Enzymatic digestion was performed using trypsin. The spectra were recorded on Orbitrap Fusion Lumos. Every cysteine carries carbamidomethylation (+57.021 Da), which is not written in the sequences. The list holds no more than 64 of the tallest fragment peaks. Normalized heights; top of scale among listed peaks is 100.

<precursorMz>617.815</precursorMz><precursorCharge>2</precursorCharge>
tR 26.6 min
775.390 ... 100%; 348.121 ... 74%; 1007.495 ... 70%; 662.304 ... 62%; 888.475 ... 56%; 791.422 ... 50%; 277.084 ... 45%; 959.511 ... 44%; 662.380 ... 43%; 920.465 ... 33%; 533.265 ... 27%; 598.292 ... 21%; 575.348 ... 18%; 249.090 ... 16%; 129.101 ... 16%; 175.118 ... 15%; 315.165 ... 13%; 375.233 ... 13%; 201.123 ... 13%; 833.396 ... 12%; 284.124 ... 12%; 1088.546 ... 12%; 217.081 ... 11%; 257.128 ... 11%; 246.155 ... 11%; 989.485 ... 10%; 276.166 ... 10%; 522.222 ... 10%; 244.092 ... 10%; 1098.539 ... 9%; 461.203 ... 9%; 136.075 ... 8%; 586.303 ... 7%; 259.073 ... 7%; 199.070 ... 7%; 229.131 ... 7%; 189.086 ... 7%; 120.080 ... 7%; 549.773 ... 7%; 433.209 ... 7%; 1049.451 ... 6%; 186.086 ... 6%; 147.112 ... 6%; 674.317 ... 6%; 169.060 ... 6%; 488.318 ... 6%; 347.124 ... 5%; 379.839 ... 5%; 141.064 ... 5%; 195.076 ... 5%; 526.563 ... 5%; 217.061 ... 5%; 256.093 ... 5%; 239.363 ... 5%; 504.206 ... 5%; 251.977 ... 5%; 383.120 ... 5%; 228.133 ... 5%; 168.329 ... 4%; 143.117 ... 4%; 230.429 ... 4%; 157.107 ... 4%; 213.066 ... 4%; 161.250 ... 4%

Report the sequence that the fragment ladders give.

Charge 2+ and m/z 617.815 put the neutral mass of the precursor at 1233.615 Da.

Take water plus a proton (19.018) as the start and read the y series from the C-terminus:
y1 175.118: +156.100 = R
y2 276.166: +101.048 = T
y3 375.233: +99.067 = V
y4 488.318: +113.085 = L/I
y5 575.348: +87.030 = S
y6 662.380: +87.032 = S
y7 791.422: +129.042 = E
y8 920.465: +129.043 = E
y9 1007.495: +87.030 = S
Step from the final y ion to the whole peptide (MH+): 227.13 = maybe A + R, or L/I + N, or Q + V; order not shown

The b ions, taken from the N-terminus, build up from a proton (1.007):
b(n) 228.133: +227.126 = maybe A + R, or L/I + N, or Q + V; order not shown
b(n) 315.165: +87.032 = S

So far the sequence reads [227.126]SEESSLVTR, with masses in place of the unread parts. I and L are not distinguished.

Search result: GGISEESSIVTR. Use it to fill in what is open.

- GGI: calculated 227.127, observed 227.126
The whole peptide comes to 1233.620 Da, against 1233.615 measured.

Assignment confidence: 99%
Peak annotations: 157.107 -> y1-H2O, 175.118 -> y1, 228.133 -> b3, 276.166 -> y2, 315.165 -> b4, 375.233 -> y3, 488.318 -> y4, 575.348 -> y5, 662.380 -> y6, 791.422 -> y7, 920.465 -> y8, 989.485 -> y9-H2O, 1007.495 -> y9